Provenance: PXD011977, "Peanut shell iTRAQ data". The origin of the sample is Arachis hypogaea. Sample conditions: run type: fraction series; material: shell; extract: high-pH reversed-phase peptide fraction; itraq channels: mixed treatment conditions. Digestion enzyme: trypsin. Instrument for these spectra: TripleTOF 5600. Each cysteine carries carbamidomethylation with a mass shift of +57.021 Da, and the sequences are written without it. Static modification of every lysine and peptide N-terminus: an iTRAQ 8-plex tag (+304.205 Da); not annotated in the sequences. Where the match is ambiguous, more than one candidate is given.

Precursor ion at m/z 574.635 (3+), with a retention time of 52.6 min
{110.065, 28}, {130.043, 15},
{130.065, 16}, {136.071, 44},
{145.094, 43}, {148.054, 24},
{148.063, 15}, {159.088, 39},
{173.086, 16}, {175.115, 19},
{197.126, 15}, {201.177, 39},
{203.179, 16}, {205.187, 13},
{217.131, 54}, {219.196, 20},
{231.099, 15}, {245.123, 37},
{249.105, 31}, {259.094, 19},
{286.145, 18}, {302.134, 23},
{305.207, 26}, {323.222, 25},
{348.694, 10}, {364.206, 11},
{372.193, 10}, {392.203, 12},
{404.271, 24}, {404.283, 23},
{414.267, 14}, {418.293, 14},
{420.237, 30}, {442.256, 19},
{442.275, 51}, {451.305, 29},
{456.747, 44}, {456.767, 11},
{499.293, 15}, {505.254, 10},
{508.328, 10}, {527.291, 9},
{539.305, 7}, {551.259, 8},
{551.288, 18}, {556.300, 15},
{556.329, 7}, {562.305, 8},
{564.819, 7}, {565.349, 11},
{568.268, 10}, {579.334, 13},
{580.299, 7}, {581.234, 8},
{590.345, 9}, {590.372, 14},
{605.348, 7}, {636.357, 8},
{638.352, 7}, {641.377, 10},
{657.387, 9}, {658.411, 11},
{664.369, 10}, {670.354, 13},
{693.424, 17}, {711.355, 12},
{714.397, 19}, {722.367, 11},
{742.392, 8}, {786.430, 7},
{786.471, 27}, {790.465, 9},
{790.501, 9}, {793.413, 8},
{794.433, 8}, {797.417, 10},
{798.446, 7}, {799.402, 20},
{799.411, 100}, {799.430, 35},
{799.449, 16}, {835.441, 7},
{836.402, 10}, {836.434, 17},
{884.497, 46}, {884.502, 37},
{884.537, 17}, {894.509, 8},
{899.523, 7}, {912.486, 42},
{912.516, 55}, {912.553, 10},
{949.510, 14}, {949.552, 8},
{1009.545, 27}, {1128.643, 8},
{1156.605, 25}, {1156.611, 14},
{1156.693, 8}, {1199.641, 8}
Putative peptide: HGGWGLPFFVATE [near certain]
Mods: only the fixed ones
Formula: C76[13C]7H116N19[15N]O20
Calculated mass: 1720.8880 Da
Backbone bonds with an ion: 9 of 12
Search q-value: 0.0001
Precursor neutral mass: 1720.883 Da
Stretches of unproven order: G3-W4, F9-A11
Fragment ions: y1 (148.063); imm(W) (159.088); y2-H2O (231.099); y2 (249.105); y3-H2O (302.134); a1 (414.267); b1 (442.275); b6++ (456.747); b2 (499.293); a4 (714.397); b4 (742.392); b5 (799.411); a6 (884.497); b6 (912.486); b7 (1009.545); b8 (1156.611)